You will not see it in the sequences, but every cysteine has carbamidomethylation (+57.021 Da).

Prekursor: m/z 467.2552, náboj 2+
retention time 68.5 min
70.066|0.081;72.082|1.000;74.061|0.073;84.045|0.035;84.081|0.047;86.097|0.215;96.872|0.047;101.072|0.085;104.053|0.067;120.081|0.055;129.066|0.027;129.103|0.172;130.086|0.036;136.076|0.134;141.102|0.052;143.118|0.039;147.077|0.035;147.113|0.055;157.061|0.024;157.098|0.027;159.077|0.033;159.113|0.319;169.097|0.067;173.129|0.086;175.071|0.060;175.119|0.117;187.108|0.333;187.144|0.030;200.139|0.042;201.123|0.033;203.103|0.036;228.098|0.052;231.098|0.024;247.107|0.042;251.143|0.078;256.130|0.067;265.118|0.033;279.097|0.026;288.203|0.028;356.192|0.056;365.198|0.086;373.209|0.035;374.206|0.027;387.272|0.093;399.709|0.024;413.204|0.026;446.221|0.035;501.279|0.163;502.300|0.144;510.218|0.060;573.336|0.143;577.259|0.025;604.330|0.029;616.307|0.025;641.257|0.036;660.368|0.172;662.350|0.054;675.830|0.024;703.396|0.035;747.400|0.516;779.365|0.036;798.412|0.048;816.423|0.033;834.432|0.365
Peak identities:
| m/z | ion |
|---|---|
| 72.082 | immonium V |
| 86.097 | immonium L/I |
| 147.077 | SS-CO internal |
| 157.061 | SS-H2O internal |
| 159.077 | SA internal |
| 159.113 | a2 |
| 169.097 | b2-H2O |
| 175.071 | SS internal |
| 175.119 | y1 |
| 187.108 | b2 |
| 256.130 | b3-H2O |
| 288.203 | y2 |
| 365.198 | y7-H2O^2 |
| 374.206 | y7^2 |
| 387.272 | y3 |
| 502.300 | y4 |
| 573.336 | y5 |
| 660.368 | y6 |
| 747.400 | y7 |
| 816.423 | y8-H2O |
| 834.432 | y8 |
Leading candidate: VSSSADVLR (0.99)
Calculated monoisotopic mass: 932.4927 Da | Share of listed intensity explained: 63% | Precursor neutral mass: 932.496 Da | Residues whose order the peaks leave open: none

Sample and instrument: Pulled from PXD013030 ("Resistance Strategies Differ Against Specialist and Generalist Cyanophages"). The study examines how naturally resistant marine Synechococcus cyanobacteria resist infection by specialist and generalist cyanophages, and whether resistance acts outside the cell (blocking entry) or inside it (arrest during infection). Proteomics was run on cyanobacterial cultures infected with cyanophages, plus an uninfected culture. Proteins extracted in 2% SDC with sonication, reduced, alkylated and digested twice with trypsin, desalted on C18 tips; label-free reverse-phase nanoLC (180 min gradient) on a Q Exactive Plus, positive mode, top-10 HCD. The sample: organism: Synechococcus; treatment: cyanophage infection. enzyme=trypsin. Precursors were fragmented using HCD.